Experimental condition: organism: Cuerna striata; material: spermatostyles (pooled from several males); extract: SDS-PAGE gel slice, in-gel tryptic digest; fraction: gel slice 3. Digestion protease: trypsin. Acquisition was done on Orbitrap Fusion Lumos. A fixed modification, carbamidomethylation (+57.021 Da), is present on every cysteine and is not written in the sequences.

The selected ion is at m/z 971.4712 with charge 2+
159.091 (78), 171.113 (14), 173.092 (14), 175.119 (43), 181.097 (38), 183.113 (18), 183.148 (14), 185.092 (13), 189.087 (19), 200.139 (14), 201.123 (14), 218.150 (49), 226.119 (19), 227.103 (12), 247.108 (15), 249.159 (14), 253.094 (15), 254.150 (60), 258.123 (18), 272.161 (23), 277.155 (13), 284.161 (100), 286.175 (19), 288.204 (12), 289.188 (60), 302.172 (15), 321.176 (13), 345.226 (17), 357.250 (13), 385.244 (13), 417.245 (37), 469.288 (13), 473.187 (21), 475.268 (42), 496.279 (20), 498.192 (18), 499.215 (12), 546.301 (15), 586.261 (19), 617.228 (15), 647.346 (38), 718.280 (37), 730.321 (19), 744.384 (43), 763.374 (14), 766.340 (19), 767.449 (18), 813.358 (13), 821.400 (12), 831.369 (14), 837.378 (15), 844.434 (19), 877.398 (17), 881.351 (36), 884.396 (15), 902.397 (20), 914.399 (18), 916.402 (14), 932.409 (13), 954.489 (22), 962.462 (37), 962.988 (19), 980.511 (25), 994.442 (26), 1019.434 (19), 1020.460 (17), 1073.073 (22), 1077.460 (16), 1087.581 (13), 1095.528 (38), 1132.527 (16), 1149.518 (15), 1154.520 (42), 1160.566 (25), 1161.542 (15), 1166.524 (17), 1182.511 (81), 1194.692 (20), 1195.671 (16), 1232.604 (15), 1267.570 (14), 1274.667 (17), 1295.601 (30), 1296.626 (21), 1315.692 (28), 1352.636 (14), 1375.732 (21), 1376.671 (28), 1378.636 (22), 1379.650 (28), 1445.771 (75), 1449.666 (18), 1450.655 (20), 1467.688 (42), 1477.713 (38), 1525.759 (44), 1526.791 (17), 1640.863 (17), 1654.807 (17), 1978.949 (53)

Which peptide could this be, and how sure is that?
STIYTGSHDGYITAWAAK
P(correct): 99%

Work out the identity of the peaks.
immonium W (159.091); b2 (189.087); y2-H2O (200.139); y2-NH3 (201.123); y2 (218.150); y3-NH3 (272.161); b3-H2O (284.161); internal ITA (286.175); y3 (289.188); b3 (302.172); y4 (475.268); y5 (546.301); y6 (647.346); precursor-H2O²⁺ (962.462); y9 (980.511); b10 (1019.434); y10 (1095.528); a11 (1154.520); b11 (1182.511); y11 (1232.604); b12 (1295.601); y13 (1376.671); b13-H2O (1378.636); b13-H2O iso1 (1379.650); b14-H2O (1449.666); b14 (1467.688); y14 (1477.713)